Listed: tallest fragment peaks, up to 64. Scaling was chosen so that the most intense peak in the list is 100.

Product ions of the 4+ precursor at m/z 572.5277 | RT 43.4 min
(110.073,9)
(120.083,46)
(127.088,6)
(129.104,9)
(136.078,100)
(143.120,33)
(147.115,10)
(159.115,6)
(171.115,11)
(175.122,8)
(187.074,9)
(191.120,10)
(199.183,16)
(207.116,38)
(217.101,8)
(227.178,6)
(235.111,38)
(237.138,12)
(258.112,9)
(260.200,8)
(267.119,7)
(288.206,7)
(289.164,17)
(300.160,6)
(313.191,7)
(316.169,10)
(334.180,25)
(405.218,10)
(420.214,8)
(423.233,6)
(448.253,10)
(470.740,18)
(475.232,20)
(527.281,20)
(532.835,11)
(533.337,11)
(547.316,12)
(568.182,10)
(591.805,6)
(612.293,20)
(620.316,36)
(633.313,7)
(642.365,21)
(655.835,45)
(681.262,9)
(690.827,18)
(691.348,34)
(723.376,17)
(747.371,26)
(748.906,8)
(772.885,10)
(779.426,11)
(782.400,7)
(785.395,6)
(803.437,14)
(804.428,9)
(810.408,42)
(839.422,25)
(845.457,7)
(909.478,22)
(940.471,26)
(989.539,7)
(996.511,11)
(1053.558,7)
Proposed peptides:
1. SM[+15.9949]ADM[+15.9949]IIIDDYAHHPQEIR [near certain, 99%]
Elemental formula: C97H151N27O33S2
Error: +17.8 ppm
Intensity explained: 22%
Bonds covered: 9 of 18
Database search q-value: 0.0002
Taxon: Carnobacterium maltaromaticum
Measured neutral mass: 2286.082 Da
Explained peaks:
110.073	imm(H)
136.078	imm(Y)
175.122	y1
288.206	y2
568.182	b5
633.313	y10 2+
642.365	y5
681.262	b6
690.827	y11 2+
747.371	y12 2+
779.426	y6
Likely also present: GLYAAGELTGGLHGENR/3 at m/z 572.30, with b2 171.115, y2 289.164, b3 334.180, b4 405.218, y4 475.232, y5 612.293, y7 782.400, y8 839.422, y9 940.471, y10 1053.558

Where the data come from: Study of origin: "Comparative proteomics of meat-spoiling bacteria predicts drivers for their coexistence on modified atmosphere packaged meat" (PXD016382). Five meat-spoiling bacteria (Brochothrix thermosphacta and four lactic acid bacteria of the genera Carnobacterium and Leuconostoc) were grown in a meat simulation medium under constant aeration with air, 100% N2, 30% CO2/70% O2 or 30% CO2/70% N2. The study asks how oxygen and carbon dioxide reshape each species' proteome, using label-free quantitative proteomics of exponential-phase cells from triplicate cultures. Sample conditions: material: bacterial cells; medium: meat simulation medium; time: exponential growth phase. The sample was digested using trypsin. Run on Q Exactive HF-X, fragmented with HCD.